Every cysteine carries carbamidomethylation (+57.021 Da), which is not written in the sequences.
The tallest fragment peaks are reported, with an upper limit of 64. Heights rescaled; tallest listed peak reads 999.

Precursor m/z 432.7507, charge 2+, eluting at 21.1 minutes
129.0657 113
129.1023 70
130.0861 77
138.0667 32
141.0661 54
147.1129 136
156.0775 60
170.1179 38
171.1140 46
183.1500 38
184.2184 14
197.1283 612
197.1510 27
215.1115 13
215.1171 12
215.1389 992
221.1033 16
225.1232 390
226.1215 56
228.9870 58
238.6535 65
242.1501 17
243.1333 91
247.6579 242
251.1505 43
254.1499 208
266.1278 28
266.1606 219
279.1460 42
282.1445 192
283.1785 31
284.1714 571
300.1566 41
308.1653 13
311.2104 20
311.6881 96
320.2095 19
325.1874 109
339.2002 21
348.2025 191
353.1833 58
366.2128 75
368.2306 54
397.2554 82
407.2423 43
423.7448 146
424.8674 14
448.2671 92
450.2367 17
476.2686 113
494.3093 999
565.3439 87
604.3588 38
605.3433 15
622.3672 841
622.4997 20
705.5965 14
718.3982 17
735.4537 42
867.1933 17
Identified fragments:
y1 +K 147.1129
y2 +H 284.1714
y3 +I 397.2554
y4 +P 494.3093
y4++ 247.6579
y5 +A 565.3439
y5++ 283.1785
y6 +G 622.3672
y6++ 311.6881
y7 +L 735.4537
y7++ 368.2306
b2 +EL 243.1333
b3 +G 300.1566
b7 718.3982
y1-H2O 129.1023
y1-NH3 130.0861
y2-H2O 266.1606
y6-NH3 605.3433
b2-H2O 225.1232
b3-H2O 282.1445
b4-H2O 353.1833
b5-H2O 450.2367
a2 215.1389
precursor-H2O++ 423.7448
internal GA 129.0657
internal LG 171.1140
internal LGA 242.1501
internal IH 251.1505
internal LGAP 339.2002
internal PIH 348.2025
Sequences that fit: {"ELGAPIHK": "99%"}
Formula: C39H65N11O11
Mass error: +0.4 ppm
Backbone bonds with an ion: 7 of 7
Neutral mass: 863.487 Da
Residues the ladder does not order: none

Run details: Conditions of this sample: organism: Metallosphaera javensis; material: whole cells; treatment: none (host monoculture). Proteins were digested with trypsin. Fragmentation by HCD; spectra measured on Orbitrap Exploris 480.